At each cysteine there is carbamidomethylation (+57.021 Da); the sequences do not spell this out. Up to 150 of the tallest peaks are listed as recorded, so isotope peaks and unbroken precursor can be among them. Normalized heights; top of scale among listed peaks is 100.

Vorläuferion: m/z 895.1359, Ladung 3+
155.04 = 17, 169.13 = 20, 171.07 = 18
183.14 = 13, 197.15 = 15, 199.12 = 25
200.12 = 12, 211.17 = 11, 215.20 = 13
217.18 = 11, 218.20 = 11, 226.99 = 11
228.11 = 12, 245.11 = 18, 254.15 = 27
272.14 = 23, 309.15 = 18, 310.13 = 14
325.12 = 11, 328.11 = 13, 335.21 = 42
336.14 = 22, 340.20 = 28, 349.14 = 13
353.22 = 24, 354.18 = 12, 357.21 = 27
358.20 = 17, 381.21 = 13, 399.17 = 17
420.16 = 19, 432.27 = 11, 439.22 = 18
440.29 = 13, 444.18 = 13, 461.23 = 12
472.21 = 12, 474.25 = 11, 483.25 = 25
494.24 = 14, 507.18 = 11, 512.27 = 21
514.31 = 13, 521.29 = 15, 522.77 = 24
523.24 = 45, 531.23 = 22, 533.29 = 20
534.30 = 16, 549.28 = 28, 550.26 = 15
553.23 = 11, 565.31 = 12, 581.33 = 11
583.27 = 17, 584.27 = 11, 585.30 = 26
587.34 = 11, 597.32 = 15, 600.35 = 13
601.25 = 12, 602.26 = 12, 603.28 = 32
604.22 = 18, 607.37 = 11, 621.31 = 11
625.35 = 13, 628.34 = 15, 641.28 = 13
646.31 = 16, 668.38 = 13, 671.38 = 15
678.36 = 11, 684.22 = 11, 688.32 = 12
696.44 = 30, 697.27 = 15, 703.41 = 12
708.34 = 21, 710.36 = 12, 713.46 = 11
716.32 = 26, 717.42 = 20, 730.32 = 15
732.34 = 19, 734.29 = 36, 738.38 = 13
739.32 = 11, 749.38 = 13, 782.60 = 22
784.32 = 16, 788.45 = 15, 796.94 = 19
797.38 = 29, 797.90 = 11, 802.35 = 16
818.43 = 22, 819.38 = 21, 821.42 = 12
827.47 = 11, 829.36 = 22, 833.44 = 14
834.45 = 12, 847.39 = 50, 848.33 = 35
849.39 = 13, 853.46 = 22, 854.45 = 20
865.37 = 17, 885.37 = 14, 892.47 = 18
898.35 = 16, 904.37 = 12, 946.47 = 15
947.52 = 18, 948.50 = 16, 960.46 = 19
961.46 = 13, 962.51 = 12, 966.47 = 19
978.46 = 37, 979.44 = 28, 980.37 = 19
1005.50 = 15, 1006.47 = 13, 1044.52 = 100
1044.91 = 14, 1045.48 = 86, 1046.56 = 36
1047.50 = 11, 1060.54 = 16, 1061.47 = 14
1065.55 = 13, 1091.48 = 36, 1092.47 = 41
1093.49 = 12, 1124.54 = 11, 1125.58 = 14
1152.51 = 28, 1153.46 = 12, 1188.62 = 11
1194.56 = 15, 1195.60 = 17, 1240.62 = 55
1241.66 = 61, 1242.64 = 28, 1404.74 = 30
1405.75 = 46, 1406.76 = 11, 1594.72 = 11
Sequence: MDDKLMLMIPGPTPVPETALLAMAK - confident
Modifications: none
Theoretical neutral mass: 2682.3869 Da
Precursor error: -0.4 ppm
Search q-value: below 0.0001
Source protein: Serine--glyoxylate transaminase (Tery_3167, Q10ZM9)
Location: 1-25
Observed mass: 2682.386 Da
Order not fixed by the main ion series: M1-L5, G11-P12, P14-V15, M23-K25
Fragment matches: 349.14 y3 | 420.16 y4 | 523.24 y10²⁺ | 533.29 y5 | 603.28 b5 | 628.34 y6-H2O | 646.31 y6 | 671.38 y13²⁺ | 716.32 b6-H2O | 717.42 y7 | 734.29 b6 | 796.94 y16²⁺ | 818.43 y8 | 829.36 b7-H2O | 847.39 b7 | 848.33 b7 M+1 | 853.46 y17²⁺ | 947.52 y9 | 978.46 b8 | 979.44 b8 M+1 | 1044.52 y10 | 1091.48 b9 | 1125.58 y11-H2O | 1188.62 b10 | 1240.62 y12

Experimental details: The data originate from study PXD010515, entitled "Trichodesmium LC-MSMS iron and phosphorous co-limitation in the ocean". Species sampled: Trichodesmium erythraeum IMS101. The enzyme used for digestion was trypsin. Tandem mass spectra were obtained on Orbitrap Fusion. Expect fragment mass errors of up to 0.5 m/z.